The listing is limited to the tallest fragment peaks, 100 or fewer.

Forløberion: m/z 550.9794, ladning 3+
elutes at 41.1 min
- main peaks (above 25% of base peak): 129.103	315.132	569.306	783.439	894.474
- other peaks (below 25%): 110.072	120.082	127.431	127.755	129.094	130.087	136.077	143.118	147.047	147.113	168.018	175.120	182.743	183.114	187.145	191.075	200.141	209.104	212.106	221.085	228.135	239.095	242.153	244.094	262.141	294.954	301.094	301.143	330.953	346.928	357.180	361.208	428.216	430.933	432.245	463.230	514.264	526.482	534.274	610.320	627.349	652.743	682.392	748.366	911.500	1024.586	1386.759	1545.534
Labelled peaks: 147.113: y1; 262.141: y2; 361.208: y3; 432.245: y4; 569.306: y5; 682.392: y6; 783.439: y7; 911.500: y8; 1024.586: y9; 200.141: b2; 514.264: b5; 627.349: b6; 129.103: y1-H2O; 130.087: y1-NH3; 894.474: y8-NH3; 183.114: b2-NH3; 610.320: b6-NH3; 209.104: HA internal; 242.153: QL internal; 244.094: DQ internal; 315.132: ADQ internal; 357.180: DQL internal; 428.216: ADQL internal; 110.072: imm H
Ranked matches:
1) AKADQLIQTLHAVDK (99%)
Modifications: none
Molecular formula: C72H123N21O23
Source protein: Cadherin-6 (CDH6, P55285)
Organism: Homo sapiens
Observed mass: 1649.916 Da

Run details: The sample was prepared from Homo sapiens. Proteolysis: trypsin. Acquired with HCD fragmentation.